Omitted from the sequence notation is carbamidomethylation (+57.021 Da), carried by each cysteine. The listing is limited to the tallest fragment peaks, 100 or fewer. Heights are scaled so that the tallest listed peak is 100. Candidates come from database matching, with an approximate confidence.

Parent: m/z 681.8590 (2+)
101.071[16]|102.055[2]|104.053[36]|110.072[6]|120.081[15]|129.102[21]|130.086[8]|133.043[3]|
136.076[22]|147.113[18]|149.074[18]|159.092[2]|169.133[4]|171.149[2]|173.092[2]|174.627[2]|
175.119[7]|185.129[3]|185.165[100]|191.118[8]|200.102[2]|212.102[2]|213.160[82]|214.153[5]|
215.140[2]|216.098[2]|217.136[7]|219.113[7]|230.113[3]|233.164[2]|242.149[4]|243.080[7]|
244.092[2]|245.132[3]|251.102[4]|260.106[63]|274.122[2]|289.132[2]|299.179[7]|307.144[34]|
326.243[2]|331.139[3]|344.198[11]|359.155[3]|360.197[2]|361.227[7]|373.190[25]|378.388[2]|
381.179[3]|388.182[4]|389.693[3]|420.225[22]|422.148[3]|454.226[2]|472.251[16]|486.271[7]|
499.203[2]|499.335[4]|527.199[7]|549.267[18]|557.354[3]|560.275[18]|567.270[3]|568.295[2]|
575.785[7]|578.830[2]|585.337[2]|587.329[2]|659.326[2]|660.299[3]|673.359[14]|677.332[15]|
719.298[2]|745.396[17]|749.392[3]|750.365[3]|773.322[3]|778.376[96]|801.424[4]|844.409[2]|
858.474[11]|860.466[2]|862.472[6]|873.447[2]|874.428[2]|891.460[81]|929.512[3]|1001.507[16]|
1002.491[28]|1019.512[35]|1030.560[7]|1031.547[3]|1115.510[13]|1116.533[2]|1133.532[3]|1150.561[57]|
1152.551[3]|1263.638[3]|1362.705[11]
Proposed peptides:
1) VLMQITQELCK, 0.99
Calculated monoisotopic mass: 1361.7047 Da
Mass error: -0.9 ppm
Intensity explained: 77%
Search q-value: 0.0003
Organism: Nematostella vectensis
Precursor neutral mass: 1361.703 Da
Order taken from the database: none
What each peak is:
101.071 → imm. Q
102.055 → imm. E
104.053 → imm. M
129.102 → y1-H2O
130.086 → y1-NH3
133.043 → imm. C(cam)
147.113 → y1
185.165 → a2
212.102 → internal TQ-H2O
213.160 → b2
214.153 → internal QI-CO
215.140 → internal IT
217.136 → internal LM-CO
230.113 → internal TQ
242.149 → internal QI
245.132 → internal LM
260.106 → internal MQ
274.122 → internal LC
289.132 → y2-H2O
307.144 → y2
344.198 → b3
359.155 → internal TQE
373.190 → internal LMQ
381.179 → y6-NH3(2+)
389.693 → y6(2+)
420.225 → y3
472.251 → b4
486.271 → internal LMQI
549.267 → y4
567.270 → y9-NH3(2+)
575.785 → y9(2+)
585.337 → b5
659.326 → y5-H2O
660.299 → y5-NH3
673.359 → p-NH3(2+)
677.332 → y5
778.376 → y6
873.447 → y7-H2O
874.428 → y7-NH3
891.460 → y7
1001.507 → y8-H2O
1002.491 → y8-NH3
1019.512 → y8
1133.532 → y9-NH3
1150.561 → y9
1263.638 → y10
1362.705 → p

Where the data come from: Sample organism: Nematostella vectensis. Cleaved with trypsin. The instrument was Q Exactive. Charge deconvolution was applied to those fragments whose charge was readable.